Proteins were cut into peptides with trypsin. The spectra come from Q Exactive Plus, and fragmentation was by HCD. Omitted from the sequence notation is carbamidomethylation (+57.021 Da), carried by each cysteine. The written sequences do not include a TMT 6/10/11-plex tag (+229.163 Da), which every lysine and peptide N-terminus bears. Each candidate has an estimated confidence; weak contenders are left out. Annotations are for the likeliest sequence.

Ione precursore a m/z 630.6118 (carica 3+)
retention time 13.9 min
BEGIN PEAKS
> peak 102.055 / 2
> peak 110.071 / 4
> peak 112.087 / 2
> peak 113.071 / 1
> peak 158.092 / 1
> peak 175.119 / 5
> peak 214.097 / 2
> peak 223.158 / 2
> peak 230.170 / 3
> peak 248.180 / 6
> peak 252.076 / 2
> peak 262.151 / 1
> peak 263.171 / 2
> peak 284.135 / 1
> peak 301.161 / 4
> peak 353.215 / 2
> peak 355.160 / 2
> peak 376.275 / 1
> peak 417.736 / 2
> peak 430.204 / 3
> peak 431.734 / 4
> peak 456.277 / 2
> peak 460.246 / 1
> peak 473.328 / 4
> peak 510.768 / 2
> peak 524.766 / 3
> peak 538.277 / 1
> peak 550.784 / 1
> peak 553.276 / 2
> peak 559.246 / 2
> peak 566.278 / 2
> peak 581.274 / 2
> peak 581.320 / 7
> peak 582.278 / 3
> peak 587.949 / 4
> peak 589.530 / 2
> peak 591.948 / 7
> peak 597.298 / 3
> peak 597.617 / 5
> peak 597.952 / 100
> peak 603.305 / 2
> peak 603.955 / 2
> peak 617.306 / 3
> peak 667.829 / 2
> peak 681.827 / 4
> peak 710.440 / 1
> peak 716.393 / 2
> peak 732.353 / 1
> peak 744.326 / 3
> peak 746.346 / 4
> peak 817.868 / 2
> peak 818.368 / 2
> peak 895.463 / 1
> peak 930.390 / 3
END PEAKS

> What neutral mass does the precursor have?
Computed: 1888.814 Da. Method: (m/z − 1.00728) × 3.

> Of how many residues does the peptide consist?
The peptide is 14 residues long.

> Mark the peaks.
y_1 = 175.12 | b_5 2+ = 431.73 | b_6 2+ = 460.25 | b_7 2+ = 524.77 | b_8 2+ = 553.28 | b_9 2+ = 617.31 | b_10 2+ = 681.83 | b_11 2+ = 746.35 | y_1-NH3 = 158.09 | y_3-H3PO4 = 301.16 | y_4-H3PO4 = 430.20 | y_5-H3PO4 = 559.25 | y_7-H3PO4 = 744.33 | y_9-H3PO4 = 930.39 | b_2-NH3 = 456.28 | b_4-NH3 = 716.39 | p-H3PO4 3+ = 597.95 | immonium E = 102.06 | immonium R-NH3 = 112.09 | intact tag = 230.17

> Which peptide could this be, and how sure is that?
{"RSPYEGEGQEEGS[Phospho]R": "almost certain, 99%"}

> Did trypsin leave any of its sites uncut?
1, located after R1.